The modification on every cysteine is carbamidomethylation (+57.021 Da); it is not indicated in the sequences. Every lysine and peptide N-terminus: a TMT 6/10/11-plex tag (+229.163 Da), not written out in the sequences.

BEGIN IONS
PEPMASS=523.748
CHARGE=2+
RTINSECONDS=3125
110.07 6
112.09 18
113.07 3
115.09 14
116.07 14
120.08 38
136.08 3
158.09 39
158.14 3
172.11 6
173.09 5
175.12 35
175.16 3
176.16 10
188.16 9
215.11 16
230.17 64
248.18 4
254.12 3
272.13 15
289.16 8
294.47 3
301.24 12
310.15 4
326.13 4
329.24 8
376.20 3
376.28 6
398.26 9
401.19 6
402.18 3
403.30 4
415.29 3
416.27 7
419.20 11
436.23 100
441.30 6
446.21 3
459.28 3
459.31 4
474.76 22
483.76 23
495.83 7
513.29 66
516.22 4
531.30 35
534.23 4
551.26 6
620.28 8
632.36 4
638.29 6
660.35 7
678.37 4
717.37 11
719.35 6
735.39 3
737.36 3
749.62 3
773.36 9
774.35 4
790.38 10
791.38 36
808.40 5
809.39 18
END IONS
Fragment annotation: {"immonium R-NH3": 112.09, "immonium F": 120.08, "y1-NH3": 158.09, "y1": 175.12, "y2-NH3": 215.11, "intact tag": 230.17, "y3-NH3": 272.13, "y3": 289.16, "a1": 301.24, "b1": 329.24, "b2-H3PO4": 398.26, "y4-NH3": 419.20, "y4": 436.23, "prec-H3PO4^2+": 474.76, "b3-H3PO4": 513.29, "y5-NH3": 534.23, "y5": 551.26, "y6-H3PO4": 620.28, "b4-H3PO4": 660.35, "b5-H3PO4": 717.37}
Sequence: VS(+79.97)DFGGR
Confidence: 99%
Chemical formula: C39[13C]4H69N11[15N]O16P; Explained intensity: 61%; Protein's organism: Homo sapiens

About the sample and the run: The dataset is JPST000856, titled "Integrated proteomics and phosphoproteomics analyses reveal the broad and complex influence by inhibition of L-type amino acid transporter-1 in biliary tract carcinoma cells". The sample was sourced from Homo sapiens. Recorded for this sample: strain: KKU-100; material: biliary tract cancer cells; extract: IMAC phosphopeptide enrichment. Proteolysis: trypsin. Data acquired on Q Exactive.